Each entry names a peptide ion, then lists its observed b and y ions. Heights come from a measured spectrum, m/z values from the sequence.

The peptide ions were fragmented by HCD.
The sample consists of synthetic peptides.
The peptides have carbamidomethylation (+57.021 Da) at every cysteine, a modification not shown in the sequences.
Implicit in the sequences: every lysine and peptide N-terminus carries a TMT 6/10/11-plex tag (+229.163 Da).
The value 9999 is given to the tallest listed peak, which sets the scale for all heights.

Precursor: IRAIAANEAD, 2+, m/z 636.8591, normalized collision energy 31
134.045, 600 (y(1)) | 205.082, 900 (y(2)) | 334.124, 100 (y(3)) | 343.254, 200 (b(1)) | 377.760, 400 (b(5) 2+) | 413.279, 400 (b(6) 2+) | 470.301, 1700 (b(7) 2+) | 499.355, 100 (b(2)) | 534.822, 9999 (b(8) 2+) | 570.340, 6298 (b(9) 2+)
683.477, 200 (b(4)) | 754.514, 300 (b(5)) | 825.551, 300 (b(6)) | 930.464, 100 (y(9)) | 939.594, 700 (b(7)) | 1068.636, 700 (b(8))

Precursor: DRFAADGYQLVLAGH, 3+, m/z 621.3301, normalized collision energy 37
156.077, 7997 (y(1)) | 213.098, 4499 (y(2)) | 251.153, 200 (b(2) 2+) | 284.135, 2099 (y(3)) | 345.197, 200 (b(1)) | 360.206, 100 (b(4) 2+) | 395.724, 100 (b(5) 2+) | 397.219, 1000 (y(4)) | 453.238, 4199 (b(6) 2+) | 481.748, 700 (b(7) 2+)
496.288, 300 (y(5)) | 563.280, 1400 (b(8) 2+) | 572.293, 500 (y(11) 2+) | 609.372, 200 (y(6)) | 627.309, 9999 (b(9) 2+) | 683.851, 6601 (b(10) 2+) | 719.404, 500 (b(4)) | 733.385, 2900 (b(11) 2+) | 789.927, 600 (b(12) 2+) | 790.441, 700 (b(5))
825.446, 200 (b(13) 2+) | 853.957, 200 (b(14) 2+) | 905.468, 400 (b(6)) | 962.489, 100 (b(7)) | 1125.553, 300 (b(8)) | 1253.611, 500 (b(9)) | 1366.695, 200 (b(10))

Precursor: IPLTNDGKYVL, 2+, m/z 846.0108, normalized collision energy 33
231.170, 200 (y(2)) | 343.254, 9999 (b(1)) | 440.307, 200 (b(2)) | 553.391, 400 (b(3)) | 649.398, 700 (b(8) 2+) | 654.439, 200 (b(4)) | 674.887, 1400 (y(10) 2+) | 730.929, 1100 (b(9) 2+) | 751.492, 100 (y(4)) | 768.482, 100 (b(5))
780.464, 1600 (b(10) 2+) | 808.513, 1999 (y(5)) | 883.509, 900 (b(6)) | 923.540, 200 (y(6)) | 1037.583, 300 (y(7)) | 1138.631, 500 (y(8)) | 1251.715, 100 (y(9)) | 1348.767, 4199 (y(10))

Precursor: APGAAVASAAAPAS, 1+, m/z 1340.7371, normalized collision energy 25
274.140, 200 (y(3)) | 301.207, 700 (b(1)) | 526.319, 400 (b(4)) | 597.356, 700 (b(5)) | 696.424, 1500 (b(6)) | 767.461, 1700 (b(7)) | 854.493, 1100 (b(8)) | 925.530, 1800 (b(9)) | 996.568, 3701 (b(10)) | 1040.537, 1500 (y(13))
1067.605, 9999 (b(11)) | 1235.695, 700 (b(13))

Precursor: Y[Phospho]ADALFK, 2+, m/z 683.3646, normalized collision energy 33
376.276, 5097 (y(1)) | 473.200, 2600 (b(1)) | 523.344, 4299 (y(2)) | 544.237, 1000 (b(2)) | 636.428, 1800 (y(3)) | 659.264, 9999 (b(3)) | 707.465, 8900 (y(4)) | 730.301, 1700 (b(4)) | 822.492, 1300 (y(5)) | 843.385, 3200 (b(5))
893.529, 1899 (y(6)) | 990.453, 1899 (b(6))

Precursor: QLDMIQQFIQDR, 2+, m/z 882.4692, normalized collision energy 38
175.119, 9398 (y(1)) | 290.146, 800 (y(2)) | 358.229, 9101 (b(1)) | 418.204, 1400 (y(3)) | 471.313, 2400 (b(2)) | 531.289, 900 (y(4)) | 586.340, 9999 (b(3)) | 678.357, 1100 (y(5)) | 717.380, 5600 (b(4)) | 806.416, 800 (y(6))
830.464, 3899 (b(5)) | 934.474, 1300 (y(7)) | 958.523, 2400 (b(6)) | 1047.558, 1100 (y(8)) | 1086.582, 1600 (b(7)) | 1178.599, 4099 (y(9)) | 1233.650, 900 (b(8)) | 1293.626, 1500 (y(10)) | 1346.734, 300 (b(9)) | 1406.710, 1899 (y(11))
1589.819, 700 (b(11))

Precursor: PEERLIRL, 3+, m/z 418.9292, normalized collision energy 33
132.102, 400 (y(1)) | 257.689, 200 (y(4) 2+) | 288.203, 1200 (y(2)) | 327.223, 400 (b(1)) | 335.740, 1700 (y(5) 2+) | 371.208, 1400 (b(4) 2+) | 400.261, 9999 (y(6) 2+) | 401.287, 2300 (y(3)) | 427.750, 800 (b(5) 2+) | 456.266, 8798 (b(2))
464.782, 200 (y(7) 2+) | 484.292, 1500 (b(6) 2+) | 514.371, 2400 (y(4)) | 585.308, 1100 (b(3))

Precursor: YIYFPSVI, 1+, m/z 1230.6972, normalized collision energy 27
393.234, 1300 (b(1)) | 415.255, 700 (y(4)) | 506.318, 2700 (b(2)) | 562.324, 400 (y(5)) | 669.381, 4899 (b(3)) | 816.449, 9999 (b(4)) | 838.471, 100 (y(7)) | 913.502, 200 (b(5)) | 1000.534, 800 (b(6)) | 1099.603, 1500 (b(7))

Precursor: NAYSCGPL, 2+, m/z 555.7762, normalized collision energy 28
132.102, 200 (y(1)) | 229.155, 9901 (y(2)) | 286.176, 2800 (y(3)) | 415.250, 1700 (b(2)) | 446.207, 400 (y(4)) | 578.314, 2600 (b(3)) | 665.346, 2700 (b(4)) | 825.376, 3701 (b(5)) | 882.398, 9999 (b(6))

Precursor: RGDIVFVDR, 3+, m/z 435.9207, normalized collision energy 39
175.119, 4599 (y(1)) | 193.639, 600 (b(1) 2+) | 222.150, 300 (b(2) 2+) | 279.664, 9999 (b(3) 2+) | 290.146, 600 (y(2)) | 336.206, 1000 (b(4) 2+) | 385.740, 1100 (b(5) 2+) | 389.214, 1000 (y(3)) | 443.293, 100 (b(2)) | 459.274, 500 (b(6) 2+)
536.283, 2199 (y(4)) | 558.320, 1600 (b(3)) | 635.351, 900 (y(5)) | 671.404, 600 (b(4)) | 748.435, 600 (y(6)) | 770.472, 600 (b(5)) | 917.541, 200 (b(6)) | 920.484, 200 (y(8))